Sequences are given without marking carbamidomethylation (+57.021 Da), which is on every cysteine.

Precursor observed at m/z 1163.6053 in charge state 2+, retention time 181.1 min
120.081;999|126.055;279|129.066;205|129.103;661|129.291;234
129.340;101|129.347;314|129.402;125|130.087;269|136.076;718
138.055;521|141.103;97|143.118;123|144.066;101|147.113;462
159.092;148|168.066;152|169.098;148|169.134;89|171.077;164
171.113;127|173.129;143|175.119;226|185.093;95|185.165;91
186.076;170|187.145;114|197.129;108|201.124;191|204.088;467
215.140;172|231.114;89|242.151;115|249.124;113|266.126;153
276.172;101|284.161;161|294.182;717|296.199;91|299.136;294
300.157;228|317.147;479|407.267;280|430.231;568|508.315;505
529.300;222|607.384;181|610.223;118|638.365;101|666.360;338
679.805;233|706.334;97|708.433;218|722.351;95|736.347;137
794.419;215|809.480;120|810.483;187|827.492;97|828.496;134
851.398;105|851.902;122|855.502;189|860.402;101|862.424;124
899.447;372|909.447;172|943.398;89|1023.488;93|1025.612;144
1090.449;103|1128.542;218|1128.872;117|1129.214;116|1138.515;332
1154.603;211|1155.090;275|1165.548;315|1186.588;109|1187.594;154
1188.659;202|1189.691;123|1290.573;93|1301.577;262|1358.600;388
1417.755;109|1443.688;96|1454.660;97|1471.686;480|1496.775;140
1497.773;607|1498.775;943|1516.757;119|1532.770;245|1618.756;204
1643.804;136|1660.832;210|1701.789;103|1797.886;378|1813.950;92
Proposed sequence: STQLVHQDNDYGLFTVTLFK (confidence 0.99)
Molecular formula: C106H160N26O33
Mass error: +13.7 ppm
Backbone bonds with an ion: 17 of 19
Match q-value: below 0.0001
Protein's organism: Bombyx mori
What each peak is: 120.081 immonium F, 129.103 y1-H2O, 130.087 y1-NH3, 136.076 immonium Y, 143.118 int(GL-CO), 147.113 y1, 171.077 b2-H2O, 171.113 int(GL), 173.129 int(TV-CO), 187.145 int(TL-CO), 197.129 int(TL-H2O), 201.124 int(TV), 215.140 int(TL), 231.114 int(FT-H2O), 242.151 int(QL), 249.124 int(FT), 266.126 int(HQ), 276.172 y2-H2O, 294.182 y2, 299.136 b3-H2O, 317.147 b3, 407.267 y3, 430.231 b4, 508.315 y4, 529.300 b5, 607.384 y5, 638.365 a6, 666.360 b6, 679.805 b12++, 708.433 y6, 736.347 b13++, 794.419 b7, 851.398 b15-H2O++, 851.902 b15-H2O++ M+1, 855.502 y7, 860.402 b15++, 899.447 y15++, 909.447 b8, 1023.488 b9, 1025.612 y9, 1138.515 b10, 1155.090 prec-NH3++, 1301.577 b11, 1358.600 b12, 1443.688 a13, 1454.660 b13-NH3, 1471.686 b13, 1532.770 y13, 1618.756 b14, 1643.804 y14-NH3, 1660.832 y14, 1701.789 b15-H2O, 1797.886 y15

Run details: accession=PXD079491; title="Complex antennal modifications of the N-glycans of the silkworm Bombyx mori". The material is from Bombyx mori. Recorded for this sample: extract: HILIC glycopeptide enrichment, trypsin in-solution digest. Digestion of the proteins employed trypsin. Data were collected with HCD fragmentation on Q Exactive HF.